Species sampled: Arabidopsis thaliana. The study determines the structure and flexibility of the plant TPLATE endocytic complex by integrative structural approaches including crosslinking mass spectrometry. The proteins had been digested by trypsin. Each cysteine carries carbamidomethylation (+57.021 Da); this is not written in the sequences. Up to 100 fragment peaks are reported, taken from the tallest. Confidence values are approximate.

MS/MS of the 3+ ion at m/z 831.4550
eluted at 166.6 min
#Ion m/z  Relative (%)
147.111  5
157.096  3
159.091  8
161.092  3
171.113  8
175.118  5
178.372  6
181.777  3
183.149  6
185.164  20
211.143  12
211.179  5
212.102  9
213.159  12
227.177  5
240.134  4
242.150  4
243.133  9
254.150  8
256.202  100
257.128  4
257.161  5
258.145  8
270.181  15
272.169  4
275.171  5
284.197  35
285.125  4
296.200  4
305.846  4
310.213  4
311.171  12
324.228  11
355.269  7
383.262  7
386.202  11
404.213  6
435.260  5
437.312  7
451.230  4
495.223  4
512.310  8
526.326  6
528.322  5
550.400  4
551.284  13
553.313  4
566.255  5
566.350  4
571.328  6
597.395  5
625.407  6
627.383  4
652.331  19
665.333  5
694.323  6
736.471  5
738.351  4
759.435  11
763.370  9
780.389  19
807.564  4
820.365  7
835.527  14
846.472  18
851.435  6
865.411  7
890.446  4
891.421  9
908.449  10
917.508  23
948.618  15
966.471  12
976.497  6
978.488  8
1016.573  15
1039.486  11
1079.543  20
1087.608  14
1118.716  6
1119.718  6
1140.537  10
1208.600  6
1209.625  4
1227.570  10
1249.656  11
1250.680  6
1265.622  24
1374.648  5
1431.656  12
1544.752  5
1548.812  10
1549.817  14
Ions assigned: y1 (147.111), a2 (185.164), b2 (213.159), y2-H2O (257.161), y2-NH3 (258.145), b3 (270.181), y2 (275.171), int. GLL (284.197), int. PLL (324.228), a4 (355.269), b4 (383.262), y3-H2O (386.202), y3 (404.213), int. PLLI (437.312), y4 (551.284), y5 (652.331), y6-NH3 (763.370), y6 (780.389), b8 (835.527), y7-H2O (890.446), y7-NH3 (891.421), y7 (908.449), b9 (948.618), y8 (1039.486), b11 (1118.716), b11 M+1 (1119.718), y9 (1140.537), y10 (1227.570), y11 (1374.648), y12 (1431.656), y13 (1544.752)
Hits:
#1 LVGLLEPLLIGFSTMQQTFEQK (confident, 99%)
PTMs: none | Calculated monoisotopic mass: 2491.3396 Da | Matched intensity: 38% | Bonds covered: 17 of 21 | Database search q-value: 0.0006 | Measured neutral mass: 2491.343 Da | Termini: one end was not made by the enzyme | Stretches of unproven order: L1-V2, L5-L8